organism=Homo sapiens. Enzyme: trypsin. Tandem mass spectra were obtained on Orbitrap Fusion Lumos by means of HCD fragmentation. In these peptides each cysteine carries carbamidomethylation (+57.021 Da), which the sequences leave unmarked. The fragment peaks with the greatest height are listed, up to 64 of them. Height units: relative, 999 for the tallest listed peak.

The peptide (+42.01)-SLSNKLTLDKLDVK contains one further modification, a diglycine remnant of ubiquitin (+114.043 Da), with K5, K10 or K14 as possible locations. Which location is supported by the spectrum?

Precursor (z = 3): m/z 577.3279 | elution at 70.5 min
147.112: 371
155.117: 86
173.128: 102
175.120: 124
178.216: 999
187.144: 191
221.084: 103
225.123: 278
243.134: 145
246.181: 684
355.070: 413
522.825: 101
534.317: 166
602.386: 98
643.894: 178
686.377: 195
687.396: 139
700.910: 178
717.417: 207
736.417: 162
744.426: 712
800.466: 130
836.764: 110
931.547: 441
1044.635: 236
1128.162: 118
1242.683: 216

The modification resides on K5; written in full, (+42.01)-SLSNK(+114.04)LTLDKLDVK. There is a fit between y_6 at 717.417, y_8 at 931.547 and y_9 at 1044.635 and K5, and none between y_6 at 717.417, y_8 at 931.547 and y_9 at 1044.635 and K10. With the modification on K5 there is a fit to y_1 at 147.112, y_2 at 246.181 and y_8 at 931.547; with it on K14 there is not.

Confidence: 99%
Ion assignments: 147.112 -> y_1, 246.181 -> y_2, 602.386 -> y_5, 717.417 -> y_6, 931.547 -> y_8, 1044.635 -> y_9, 522.825 -> y_9 2+, 643.894 -> y_10 2+, 700.910 -> y_11 2+, 744.426 -> y_12 2+, 534.317 -> y_13 3+, 243.134 -> b_2, 225.123 -> b_2-H2O